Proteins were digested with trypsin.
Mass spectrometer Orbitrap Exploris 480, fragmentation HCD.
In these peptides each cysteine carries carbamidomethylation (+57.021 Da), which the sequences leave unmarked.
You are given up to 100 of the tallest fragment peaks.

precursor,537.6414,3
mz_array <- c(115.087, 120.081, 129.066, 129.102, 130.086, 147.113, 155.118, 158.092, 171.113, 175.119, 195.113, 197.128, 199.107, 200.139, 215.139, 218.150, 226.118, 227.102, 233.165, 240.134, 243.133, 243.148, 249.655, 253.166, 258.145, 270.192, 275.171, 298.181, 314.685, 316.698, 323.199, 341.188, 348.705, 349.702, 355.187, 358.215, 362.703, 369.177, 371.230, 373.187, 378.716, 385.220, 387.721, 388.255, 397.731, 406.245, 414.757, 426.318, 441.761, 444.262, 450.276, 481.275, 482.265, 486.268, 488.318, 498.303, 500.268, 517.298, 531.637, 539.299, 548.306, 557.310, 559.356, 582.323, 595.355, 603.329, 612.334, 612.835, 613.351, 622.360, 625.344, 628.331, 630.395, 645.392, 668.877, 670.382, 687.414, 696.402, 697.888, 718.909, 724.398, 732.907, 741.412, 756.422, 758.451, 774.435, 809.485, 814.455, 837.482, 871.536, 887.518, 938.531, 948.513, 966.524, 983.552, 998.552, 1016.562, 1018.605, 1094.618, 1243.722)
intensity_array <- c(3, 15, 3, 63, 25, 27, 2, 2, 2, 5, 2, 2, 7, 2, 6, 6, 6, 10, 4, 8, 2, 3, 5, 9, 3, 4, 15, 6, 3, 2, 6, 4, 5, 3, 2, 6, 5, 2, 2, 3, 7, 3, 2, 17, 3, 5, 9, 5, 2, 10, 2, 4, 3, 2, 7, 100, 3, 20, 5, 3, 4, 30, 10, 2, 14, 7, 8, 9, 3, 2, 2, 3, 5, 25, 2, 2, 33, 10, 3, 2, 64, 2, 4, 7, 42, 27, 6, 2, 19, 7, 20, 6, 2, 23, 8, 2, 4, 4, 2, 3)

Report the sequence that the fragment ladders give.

From precursor m/z 537.6414 and charge 3+, the neutral mass comes to 1609.902 Da.

Here is the y series, read from the C-terminus and starting from water plus a proton (19.018):
y1 147.113: +128.095 = K
y2 218.150: +71.037 = A
y3 275.171: +57.021 = G
y4 388.255: +113.084 = L/I
y5 517.298: +129.043 = E
y6 645.392: +128.094 = K
y7 774.435: +129.043 = E
y8 887.518: +113.083 = L/I
y9 1016.562: +129.044 = E
The gap from the last y ion to the whole peptide (MH+) is 594.35, which corresponds to residues left unassigned

b series, N-terminal residue first, counted from a proton (1.007):
b2 270.192: +269.185 = perhaps L/I + R (order unknown)
b4 498.303: +228.111 = perhaps D + L/I, or E + V, or M + P (order unknown)
b5 595.355: +97.052 = P
b6 724.398: +129.043 = E
b7 837.482: +113.084 = L/I
b8 966.524: +129.042 = E
b9 1094.618: +128.094 = K

Combined: [gap 269.185][gap 228.111]PELEKELGAK. These steps give only the mass of each gap. I and L are not distinguished.

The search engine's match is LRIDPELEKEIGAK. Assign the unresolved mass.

269.185: LR, 269.185 by calculation
228.111: ID, 228.111 by calculation
Total: 1609.904 Da calculated, 1609.902 Da from the precursor.

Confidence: confident
Fragment assignments: 129.066: GA internal, 129.102: y1-H2O, 130.086: y1-NH3, 147.113: y1, 171.113: IG internal, 199.107: PE-CO internal, 200.139: y2-H2O, 215.139: EL-CO internal, 218.150: y2, 227.102: PE internal, 243.133: EL internal, 249.655: b4++, 253.166: b2-NH3, 258.145: y3-NH3, 270.192: b2, 275.171: y3, 298.181: b5++, 314.685: y6-NH3++, 323.199: y6++, 362.703: b6++, 371.230: y4-NH3, 378.716: y7-H2O++, 385.220: RID internal, 387.721: y7++, 388.255: y4, 444.262: y8++, 481.275: b4-NH3, 498.303: b4, 500.268: y5-NH3, 517.298: y5, 531.637: precursor-H2O+++, 539.299: b9-NH3++, 548.306: y10-H2O++, 557.310: y10++, 595.355: b5, 603.329: b10-H2O++, 612.334: b10++, 612.835: b10++ 13C, 645.392: y6, 668.877: b11++, 696.402: a6, 724.398: b6, 732.907: b13++, 756.422: y7-H2O, 774.435: y7, 809.485: a7, 837.482: b7, 887.518: y8, 938.531: a8, 948.513: b8-H2O, 966.524: b8, 998.552: y9-H2O, 1016.562: y9, 1094.618: b9